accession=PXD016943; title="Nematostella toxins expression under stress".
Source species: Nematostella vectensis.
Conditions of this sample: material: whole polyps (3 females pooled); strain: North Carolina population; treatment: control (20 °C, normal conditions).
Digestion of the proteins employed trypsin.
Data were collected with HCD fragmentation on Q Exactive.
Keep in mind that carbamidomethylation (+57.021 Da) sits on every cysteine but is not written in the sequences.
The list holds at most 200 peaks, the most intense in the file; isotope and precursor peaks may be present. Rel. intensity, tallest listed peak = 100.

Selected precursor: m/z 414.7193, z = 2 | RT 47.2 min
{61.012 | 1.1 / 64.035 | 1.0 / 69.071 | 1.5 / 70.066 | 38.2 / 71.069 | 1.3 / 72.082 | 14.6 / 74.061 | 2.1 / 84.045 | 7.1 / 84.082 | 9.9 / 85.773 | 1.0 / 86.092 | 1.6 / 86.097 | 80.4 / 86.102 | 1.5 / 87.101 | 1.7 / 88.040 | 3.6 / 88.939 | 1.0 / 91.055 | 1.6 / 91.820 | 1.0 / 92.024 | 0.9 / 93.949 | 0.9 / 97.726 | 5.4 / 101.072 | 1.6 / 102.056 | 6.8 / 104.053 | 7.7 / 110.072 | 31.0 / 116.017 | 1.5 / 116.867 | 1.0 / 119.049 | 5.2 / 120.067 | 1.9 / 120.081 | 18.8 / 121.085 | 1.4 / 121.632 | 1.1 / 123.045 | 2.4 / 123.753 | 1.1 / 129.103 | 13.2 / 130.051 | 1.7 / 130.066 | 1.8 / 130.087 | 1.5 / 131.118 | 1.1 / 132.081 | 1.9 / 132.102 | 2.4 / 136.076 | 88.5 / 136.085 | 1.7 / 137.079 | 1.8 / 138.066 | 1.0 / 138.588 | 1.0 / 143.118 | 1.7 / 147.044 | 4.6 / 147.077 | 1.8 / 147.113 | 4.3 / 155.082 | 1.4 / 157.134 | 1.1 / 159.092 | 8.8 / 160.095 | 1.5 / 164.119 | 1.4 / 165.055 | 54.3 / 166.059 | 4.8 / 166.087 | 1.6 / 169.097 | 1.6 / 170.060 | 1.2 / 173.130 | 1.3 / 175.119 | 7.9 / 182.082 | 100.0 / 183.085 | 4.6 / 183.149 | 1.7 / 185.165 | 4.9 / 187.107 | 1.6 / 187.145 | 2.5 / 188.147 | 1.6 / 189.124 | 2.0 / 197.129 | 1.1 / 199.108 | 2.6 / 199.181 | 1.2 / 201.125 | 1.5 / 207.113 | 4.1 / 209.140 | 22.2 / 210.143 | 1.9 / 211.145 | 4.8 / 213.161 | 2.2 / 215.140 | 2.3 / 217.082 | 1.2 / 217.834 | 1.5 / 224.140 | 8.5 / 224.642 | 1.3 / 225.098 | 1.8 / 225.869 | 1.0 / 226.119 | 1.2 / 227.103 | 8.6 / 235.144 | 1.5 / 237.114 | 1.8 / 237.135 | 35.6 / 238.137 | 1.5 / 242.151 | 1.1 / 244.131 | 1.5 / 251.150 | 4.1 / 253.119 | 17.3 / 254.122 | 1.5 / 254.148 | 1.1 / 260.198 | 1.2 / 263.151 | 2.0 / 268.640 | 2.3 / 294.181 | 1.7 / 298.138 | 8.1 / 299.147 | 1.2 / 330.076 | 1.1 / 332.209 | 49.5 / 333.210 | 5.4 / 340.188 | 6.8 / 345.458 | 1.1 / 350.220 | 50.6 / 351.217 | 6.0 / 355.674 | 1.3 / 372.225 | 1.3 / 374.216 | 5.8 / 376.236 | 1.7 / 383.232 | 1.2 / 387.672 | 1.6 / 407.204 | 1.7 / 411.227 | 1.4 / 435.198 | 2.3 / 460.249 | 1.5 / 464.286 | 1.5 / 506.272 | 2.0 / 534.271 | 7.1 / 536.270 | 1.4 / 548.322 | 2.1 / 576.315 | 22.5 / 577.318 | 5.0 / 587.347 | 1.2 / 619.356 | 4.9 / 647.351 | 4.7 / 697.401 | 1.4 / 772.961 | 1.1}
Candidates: {"HVLPEAY": 0.80}
Observed mass: 827.424 Da
Explained peaks: 182.082 is y1, 253.119 is y2, 237.135 is b2, 350.220 is b3, 224.140 is b4^2+, 576.315 is b5, 647.351 is b6, 332.209 is b3-18, 209.140 is a2, 548.322 is a5, 619.356 is a6, 183.149 is int(LP-28), 185.165 is int(VL-28), 199.108 is int(PE-28), 211.145 is int(LP), 213.161 is int(VL), 227.103 is int(PE), 298.138 is int(PEA), 340.188 is int(LPE), 411.227 is int(LPEA), 70.066 is P immonium, 72.082 is V immonium, 84.045 is E-18 immonium, 86.097 is L/I immonium, 102.056 is E immonium, 110.072 is H immonium, 136.076 is Y immonium, 71.069 is P immonium isotope, 87.101 is L/I immonium isotope, 137.079 is Y immonium isotope, 183.085 is y1 isotope, 210.143 is a2 isotope, 224.642 is b4^2+ isotope, 238.137 is b2 isotope, 254.122 is y2 isotope, 333.210 is b3-18 isotope, 577.318 is b5 isotope